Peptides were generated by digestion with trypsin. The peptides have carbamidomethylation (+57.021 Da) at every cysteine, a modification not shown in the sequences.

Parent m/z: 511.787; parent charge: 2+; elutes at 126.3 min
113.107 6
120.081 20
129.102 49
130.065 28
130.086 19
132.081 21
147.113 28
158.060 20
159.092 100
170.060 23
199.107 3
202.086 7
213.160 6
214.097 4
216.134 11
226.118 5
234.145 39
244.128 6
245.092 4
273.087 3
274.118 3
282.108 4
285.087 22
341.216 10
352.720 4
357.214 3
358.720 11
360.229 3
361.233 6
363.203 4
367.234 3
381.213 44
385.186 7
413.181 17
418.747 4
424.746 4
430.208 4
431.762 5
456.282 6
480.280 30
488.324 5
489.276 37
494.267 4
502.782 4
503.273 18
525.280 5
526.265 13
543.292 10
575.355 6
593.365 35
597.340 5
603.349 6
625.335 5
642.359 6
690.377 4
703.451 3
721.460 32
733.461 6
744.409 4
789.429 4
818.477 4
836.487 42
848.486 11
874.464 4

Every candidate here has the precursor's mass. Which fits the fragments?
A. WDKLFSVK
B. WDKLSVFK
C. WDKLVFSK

Answer: C
b and y ions with a match: 9 for A, 9 for B and 13 for C.

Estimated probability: 0.99
Marked peaks:
159.092	imm(W)
129.102	y_1-H2O+
381.213	y_3+
836.487	y_7+
234.145	y_2+
593.365	y_5+
721.460	y_6+
480.280	y_4+
147.113	y_1+
120.081	imm(F)
130.086	y_1-NH3+
503.273	p-NH3++
413.181	b_3-NH3+
526.265	b_4-NH3+
216.134	y_2-H2O+
543.292	b_4+
642.359	b_5+
456.282	int. DKLV
213.160	int. LV
244.128	int. DK
575.355	y_5-H2O+
361.233	y_6++
625.335	b_5-NH3+
525.280	b_4-H2O+
488.324	int. KLVF
352.720	y_6-NH3++
418.747	y_7++
818.477	y_7-H2O+
363.203	y_3-H2O+
430.208	b_3+
789.429	b_6+
502.782	p-H2O++
360.229	int. LVF
357.214	int. DKL
703.451	y_6-H2O+
274.118	a_2+